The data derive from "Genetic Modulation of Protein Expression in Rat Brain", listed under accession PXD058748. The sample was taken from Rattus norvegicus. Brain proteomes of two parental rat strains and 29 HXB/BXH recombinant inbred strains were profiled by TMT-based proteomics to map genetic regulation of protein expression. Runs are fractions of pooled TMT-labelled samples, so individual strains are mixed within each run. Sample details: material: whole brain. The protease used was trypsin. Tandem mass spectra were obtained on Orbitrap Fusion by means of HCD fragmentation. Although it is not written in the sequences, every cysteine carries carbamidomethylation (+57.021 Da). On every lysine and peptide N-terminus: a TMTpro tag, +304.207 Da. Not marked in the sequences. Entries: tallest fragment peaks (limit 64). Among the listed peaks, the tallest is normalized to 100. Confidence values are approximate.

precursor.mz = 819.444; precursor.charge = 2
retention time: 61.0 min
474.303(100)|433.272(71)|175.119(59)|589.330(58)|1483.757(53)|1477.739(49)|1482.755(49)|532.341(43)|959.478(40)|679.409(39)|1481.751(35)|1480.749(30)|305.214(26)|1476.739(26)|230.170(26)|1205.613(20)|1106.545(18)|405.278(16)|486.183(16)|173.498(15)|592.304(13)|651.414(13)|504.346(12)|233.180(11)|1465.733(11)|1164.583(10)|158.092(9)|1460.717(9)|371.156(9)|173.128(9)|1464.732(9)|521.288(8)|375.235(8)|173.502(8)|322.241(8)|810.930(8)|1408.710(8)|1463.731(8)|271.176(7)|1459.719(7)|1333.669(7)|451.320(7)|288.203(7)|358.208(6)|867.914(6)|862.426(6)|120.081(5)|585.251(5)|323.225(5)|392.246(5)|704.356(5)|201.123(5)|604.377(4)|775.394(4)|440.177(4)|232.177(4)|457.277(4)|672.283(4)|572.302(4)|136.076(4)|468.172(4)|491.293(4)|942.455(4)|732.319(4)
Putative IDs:
* QVFPSADDVSIR (prob. 99%)
Elemental formula: C66[13C]7H117N17[15N]2O23
Backbone bonds with an ion: 11 of 11
Source protein: BEN domain containing 6 (Bend6, A0A0G2K369)
Precursor neutral mass: 1636.873 Da
Order taken from the database: none
Fragment ions:
474.303(100) = y4|433.272(71) = b1|175.119(59) = y1|589.330(58) = y5|1483.757(53) = ?|1477.739(49) = ?|1482.755(49) = ?|532.341(43) = b2|959.478(40) = y9|679.409(39) = b3|1481.751(35) = ?|1480.749(30) = ?|305.214(26) = tag ion|1476.739(26) = ?|230.170(26) = ?|1205.613(20) = y11|1106.545(18) = y10|405.278(16) = a1|486.183(16) = int. PSADD|173.498(15) = ?|592.304(13) = ?|651.414(13) = a3|504.346(12) = a2|233.180(11) = ?|1465.733(11) = ?|1164.583(10) = b8|158.092(9) = y1-17|1460.717(9) = ?|371.156(9) = int. PSAD|173.128(9) = int. SI-28|1464.732(9) = ?|521.288(8) = ?|375.235(8) = y3|173.502(8) = ?|322.241(8) = ?|810.930(8) = prec-17(2+)|1408.710(8) = ?|1463.731(8) = ?|271.176(7) = y2-17|1459.719(7) = ?|1333.669(7) = b10-17|451.320(7) = ?|288.203(7) = y2|358.208(6) = y3-17|867.914(6) = ?|862.426(6) = y8|120.081(5) = immonium F|585.251(5) = int. PSADDV|323.225(5) = ?|392.246(5) = ?|704.356(5) = y6|201.123(5) = int. SI|604.377(4) = ?|775.394(4) = y7|440.177(4) = ?|232.177(4) = ?|457.277(4) = y4-17|672.283(4) = ?|572.302(4) = y5-17|136.076(4) = ?|468.172(4) = ?|491.293(4) = ?|942.455(4) = y9-17|732.319(4) = ?